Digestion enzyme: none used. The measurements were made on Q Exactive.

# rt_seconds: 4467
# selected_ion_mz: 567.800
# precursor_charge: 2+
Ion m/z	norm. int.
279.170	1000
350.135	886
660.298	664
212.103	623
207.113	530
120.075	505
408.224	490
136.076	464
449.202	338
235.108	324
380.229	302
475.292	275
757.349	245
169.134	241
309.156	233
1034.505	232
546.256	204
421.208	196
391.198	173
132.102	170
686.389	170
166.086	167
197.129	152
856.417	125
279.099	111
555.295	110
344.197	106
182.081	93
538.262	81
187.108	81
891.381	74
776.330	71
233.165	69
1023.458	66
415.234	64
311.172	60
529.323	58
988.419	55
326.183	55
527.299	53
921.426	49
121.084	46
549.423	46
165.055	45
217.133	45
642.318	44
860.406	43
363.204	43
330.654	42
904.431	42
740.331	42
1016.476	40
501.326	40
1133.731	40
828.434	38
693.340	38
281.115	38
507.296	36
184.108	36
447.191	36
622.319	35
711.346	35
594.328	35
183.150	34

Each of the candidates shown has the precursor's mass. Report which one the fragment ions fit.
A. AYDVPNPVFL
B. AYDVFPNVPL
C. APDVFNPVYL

A; AYDVPNPVFL. Looking at matched b and y ions, we get 11 for A, 5 for B and 1 for C.

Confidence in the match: 0.99
Annotation:
y1: 132.102
Y immonium: 136.076
internal-VP-CO: 169.134
internal-PN-CO: 184.108
internal-VP: 197.129
a2: 207.113
internal-PN: 212.103
b2: 235.108
internal-YD: 279.099
y2: 279.170
internal-PNP: 309.156
internal-VPN: 311.172
internal-PVF: 344.197
b3: 350.135
internal-VPNP: 408.224
a4: 421.208
b4: 449.202
y4: 475.292
b5: 546.256
internal-PNPVF: 555.295
b6: 660.298
y6: 686.389
b7-NH3: 740.331
b7: 757.349
b8: 856.417